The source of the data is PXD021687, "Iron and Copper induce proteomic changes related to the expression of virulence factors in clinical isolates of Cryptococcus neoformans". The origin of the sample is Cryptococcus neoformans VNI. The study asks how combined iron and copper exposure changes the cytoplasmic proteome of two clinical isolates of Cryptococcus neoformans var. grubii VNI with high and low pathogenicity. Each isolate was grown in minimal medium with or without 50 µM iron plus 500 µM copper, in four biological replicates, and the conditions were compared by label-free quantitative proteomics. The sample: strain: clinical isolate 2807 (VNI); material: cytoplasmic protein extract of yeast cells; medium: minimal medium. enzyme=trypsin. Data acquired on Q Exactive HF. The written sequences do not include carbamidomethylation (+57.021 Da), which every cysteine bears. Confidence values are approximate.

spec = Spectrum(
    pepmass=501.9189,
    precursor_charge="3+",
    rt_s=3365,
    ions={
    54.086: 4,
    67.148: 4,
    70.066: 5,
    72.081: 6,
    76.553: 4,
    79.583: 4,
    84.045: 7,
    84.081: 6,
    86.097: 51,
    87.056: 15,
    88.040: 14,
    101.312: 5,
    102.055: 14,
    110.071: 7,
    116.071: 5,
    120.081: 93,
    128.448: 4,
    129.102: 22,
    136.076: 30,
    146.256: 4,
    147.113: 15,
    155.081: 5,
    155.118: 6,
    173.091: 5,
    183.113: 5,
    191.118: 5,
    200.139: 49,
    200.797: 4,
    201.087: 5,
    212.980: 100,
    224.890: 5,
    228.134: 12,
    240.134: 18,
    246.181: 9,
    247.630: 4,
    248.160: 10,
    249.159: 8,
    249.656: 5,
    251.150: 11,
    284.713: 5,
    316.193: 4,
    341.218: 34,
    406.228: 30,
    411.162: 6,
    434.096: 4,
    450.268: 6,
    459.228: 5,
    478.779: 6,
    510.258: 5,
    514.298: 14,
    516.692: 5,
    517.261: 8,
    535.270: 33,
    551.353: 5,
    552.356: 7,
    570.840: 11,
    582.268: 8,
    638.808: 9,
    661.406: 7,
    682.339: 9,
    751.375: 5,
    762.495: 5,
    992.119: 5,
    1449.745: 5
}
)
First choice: NLIHASDAFESATK (prob. 0.99)
Modifications: none
Formula: C65H102N18O23
Calculated mass: 1502.7365 Da
Precursor mass error: -1.1 ppm
Share of listed intensity explained: 58%
Bond coverage: 8 of 13
Measured neutral mass: 1502.735 Da
Order not fixed by the main ion series: N1-L2, H4-D7, S11-A12
Marked peaks:
120.081,imm. F
86.097,imm. L/I
200.139,a2
341.218,b3
535.270,y5
406.228,y4
129.102,y1-H2O
147.113,y1
87.056,a1
102.055,imm. E
88.040,imm. D
228.134,b2
251.150,internal IH
248.160,y2
638.808,y12(2+)
682.339,y6
582.268,y11(2+)
517.261,y5-H2O
110.071,imm. H
84.045,imm. E-H2O
411.162,internal HASD
84.081,imm. K-NH3
751.375,b7
155.081,internal AT-H2O
173.091,internal AT
116.071,y2-NH3(2+)